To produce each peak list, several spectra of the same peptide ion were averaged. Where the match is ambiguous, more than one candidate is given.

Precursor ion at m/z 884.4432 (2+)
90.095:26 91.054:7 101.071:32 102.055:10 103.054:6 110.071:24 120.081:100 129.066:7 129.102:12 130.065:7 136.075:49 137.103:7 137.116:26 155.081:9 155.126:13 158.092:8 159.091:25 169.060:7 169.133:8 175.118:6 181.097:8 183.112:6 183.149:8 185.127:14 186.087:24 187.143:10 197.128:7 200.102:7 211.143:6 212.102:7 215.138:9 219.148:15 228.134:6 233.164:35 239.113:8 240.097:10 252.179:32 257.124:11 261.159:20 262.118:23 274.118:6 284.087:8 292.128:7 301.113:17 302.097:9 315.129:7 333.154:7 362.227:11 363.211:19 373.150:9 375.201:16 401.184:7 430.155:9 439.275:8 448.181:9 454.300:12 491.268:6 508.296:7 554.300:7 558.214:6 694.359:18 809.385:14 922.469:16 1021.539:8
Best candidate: IFNADWVIDGEQQPK(+8) - 0.99
Formula: C74[13C]6H118N18[15N]2O25
Bond coverage: 9 of 14
Species: Escherichia coli
Stretches of unproven order: I1-F2, A4-W6, G10-E11
Fragment annotation:
120.08 imm(F)
233.16 a2
101.07 imm(Q)
252.18 y2
137.12 y1-18
159.09 imm(W)
261.16 b2
363.21 y3-17
694.36 y6
301.11 int. NAD
375.20 b3
922.47 y8
809.39 y7
155.13 y1
362.23 y3-18
102.06 imm(E)
302.10 int. DGE
373.15 int. ADW
430.16 int. DGEQ
448.18 int. FNAD
1021.54 y9
284.09 int. DGE-18
508.30 y4
333.15 int. FNA
401.18 int. DWV
315.13 int. GEQ
491.27 y4-17

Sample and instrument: The sample comes from Escherichia coli. Ions fragmented via HCD.